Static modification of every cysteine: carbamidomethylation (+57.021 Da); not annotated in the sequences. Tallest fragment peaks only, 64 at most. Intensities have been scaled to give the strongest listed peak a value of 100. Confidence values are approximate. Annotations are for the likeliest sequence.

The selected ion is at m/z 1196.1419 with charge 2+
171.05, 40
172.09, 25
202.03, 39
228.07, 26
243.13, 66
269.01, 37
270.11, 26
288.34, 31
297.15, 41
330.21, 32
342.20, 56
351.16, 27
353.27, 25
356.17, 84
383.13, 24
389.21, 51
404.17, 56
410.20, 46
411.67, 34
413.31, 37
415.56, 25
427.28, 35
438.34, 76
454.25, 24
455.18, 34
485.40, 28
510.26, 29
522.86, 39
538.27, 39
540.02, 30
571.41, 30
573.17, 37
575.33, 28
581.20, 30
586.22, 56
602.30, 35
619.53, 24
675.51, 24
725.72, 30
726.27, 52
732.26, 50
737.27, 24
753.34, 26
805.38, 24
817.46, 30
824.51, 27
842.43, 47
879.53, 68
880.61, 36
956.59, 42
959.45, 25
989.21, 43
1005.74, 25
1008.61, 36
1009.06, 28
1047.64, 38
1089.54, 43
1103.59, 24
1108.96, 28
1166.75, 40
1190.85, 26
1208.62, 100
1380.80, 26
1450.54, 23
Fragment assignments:
y4: 404.17
y7 +TAV: 675.51
y8 +G: 732.26
y9 +F: 879.53
y10 +E: 1008.61
y12 +SL: 1208.62
y14 +TA: 1380.80
b2 +VA: 171.05
b3 +G: 228.07
b4 +N: 342.20
b5 +I: 455.18
y5-H2O: 485.40
y11-H2O: 1103.59
y9 iso1: 880.61
Ranking:
#1 VAGNIVTNEITASLEFGTAVLGSK (very likely, 90%)
Chemical formula: C105H175N27O36
Calculated mass: 2390.2693 Da
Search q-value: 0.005

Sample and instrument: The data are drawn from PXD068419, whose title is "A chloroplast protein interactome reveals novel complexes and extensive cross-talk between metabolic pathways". The sample originates from Chlamydomonas reinhardtii. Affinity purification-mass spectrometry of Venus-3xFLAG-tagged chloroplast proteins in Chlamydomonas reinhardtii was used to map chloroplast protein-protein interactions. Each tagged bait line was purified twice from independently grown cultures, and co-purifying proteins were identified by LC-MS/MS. The protease here was trypsin. The mass spectrometer used for acquisition was Orbitrap Fusion Lumos. Fragment tolerance: 0.5 m/z.